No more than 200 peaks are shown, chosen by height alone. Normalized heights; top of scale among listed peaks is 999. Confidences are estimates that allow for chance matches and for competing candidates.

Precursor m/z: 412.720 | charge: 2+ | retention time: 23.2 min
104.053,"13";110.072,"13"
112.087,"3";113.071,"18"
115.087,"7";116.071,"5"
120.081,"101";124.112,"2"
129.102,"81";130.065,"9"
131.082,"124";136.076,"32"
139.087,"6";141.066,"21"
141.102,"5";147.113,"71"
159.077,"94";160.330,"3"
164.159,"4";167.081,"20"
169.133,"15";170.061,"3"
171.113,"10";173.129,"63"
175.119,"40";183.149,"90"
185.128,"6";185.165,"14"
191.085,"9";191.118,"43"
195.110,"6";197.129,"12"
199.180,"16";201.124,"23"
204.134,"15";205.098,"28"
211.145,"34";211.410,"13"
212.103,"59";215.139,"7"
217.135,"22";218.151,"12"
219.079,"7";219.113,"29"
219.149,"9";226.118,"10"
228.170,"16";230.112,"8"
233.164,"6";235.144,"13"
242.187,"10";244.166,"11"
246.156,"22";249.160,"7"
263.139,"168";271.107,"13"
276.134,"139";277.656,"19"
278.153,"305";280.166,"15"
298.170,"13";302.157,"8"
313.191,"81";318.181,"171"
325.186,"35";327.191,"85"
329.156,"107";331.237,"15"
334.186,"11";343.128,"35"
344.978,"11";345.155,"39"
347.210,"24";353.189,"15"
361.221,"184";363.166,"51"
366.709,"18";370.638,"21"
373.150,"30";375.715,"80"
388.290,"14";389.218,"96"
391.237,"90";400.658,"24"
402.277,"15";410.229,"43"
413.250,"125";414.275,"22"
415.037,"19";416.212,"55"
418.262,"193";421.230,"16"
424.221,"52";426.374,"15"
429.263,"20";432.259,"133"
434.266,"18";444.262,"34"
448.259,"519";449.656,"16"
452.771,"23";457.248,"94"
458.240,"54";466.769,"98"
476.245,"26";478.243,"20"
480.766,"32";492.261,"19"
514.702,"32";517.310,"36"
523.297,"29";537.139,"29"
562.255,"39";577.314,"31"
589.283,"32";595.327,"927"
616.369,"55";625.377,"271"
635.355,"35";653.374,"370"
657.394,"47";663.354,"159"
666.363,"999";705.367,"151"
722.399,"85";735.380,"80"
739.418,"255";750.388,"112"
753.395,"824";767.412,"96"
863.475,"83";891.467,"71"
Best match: ASAFGLMK
Assignment confidence: secure, 99%
Monoisotopic mass: 823.4262 Da
Intensity explained: 50%
Backbone bonds with an ion: 7 of 7
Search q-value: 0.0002
Protein: glucose-1-phosphate adenylyltransferase (PPAR00522_LOCUS19356, A0A7S0VIV1)
Location: 243-250
Neutral mass: 823.425 Da
Peak identities:
147.113: y1 +K
278.153: y2 +M
391.237: y3 +L
448.259: y4 +G
595.327: y5 +F
298.170: y5^2+
666.363: y6 +A
753.395: y7 +S
159.077: b2 +AS
230.112: b3 +A
129.102: y1-H2O
735.380: y7-H2O
141.066: b2-H2O
212.103: b3-H2O
131.082: a2
171.113: GL internal
191.118: AF-CO internal
205.098: FG internal
219.113: AF internal
276.134: AFG internal
318.181: FGL internal
363.166: SAFG internal
389.218: AFGL internal
104.053: imm. M
120.081: imm. F

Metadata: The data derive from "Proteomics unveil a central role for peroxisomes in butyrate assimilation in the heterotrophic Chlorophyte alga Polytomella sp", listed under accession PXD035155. organism=Polytomella sp. SAG 198.80. Enzyme: trypsin. Measured on Q Exactive HF.